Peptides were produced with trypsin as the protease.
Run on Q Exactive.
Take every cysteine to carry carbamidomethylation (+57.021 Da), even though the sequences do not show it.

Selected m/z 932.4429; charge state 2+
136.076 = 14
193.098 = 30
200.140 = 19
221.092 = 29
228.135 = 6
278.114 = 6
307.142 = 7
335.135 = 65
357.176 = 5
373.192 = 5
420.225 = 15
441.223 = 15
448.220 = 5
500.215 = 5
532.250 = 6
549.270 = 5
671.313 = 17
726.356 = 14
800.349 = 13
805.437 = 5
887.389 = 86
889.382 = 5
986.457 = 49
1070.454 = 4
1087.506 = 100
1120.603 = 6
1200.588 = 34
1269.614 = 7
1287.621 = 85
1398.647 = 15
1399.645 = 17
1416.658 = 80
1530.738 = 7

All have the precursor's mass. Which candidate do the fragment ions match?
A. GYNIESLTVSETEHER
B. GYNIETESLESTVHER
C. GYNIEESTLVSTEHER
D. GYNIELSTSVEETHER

Final answer: A, GYNIESLTVSETEHER.

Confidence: 0.99
Interpreted peaks:
136.08 → imm Y
193.10 → a(2)
200.14 → int NI-CO
221.09 → b(2)
228.14 → int NI
278.11 → int YN
307.14 → a(3)
335.14 → b(3)
357.18 → int NIE
420.23 → a(4)
441.22 → y(3)
448.22 → b(4)
671.31 → y(5)
800.35 → y(6)
887.39 → y(7)
986.46 → y(8)
1087.51 → y(9)
1200.59 → y(10)
1269.61 → y(11)-H2O
1287.62 → y(11)
1398.65 → y(12)-H2O
1399.65 → y(12)-NH3
1416.66 → y(12)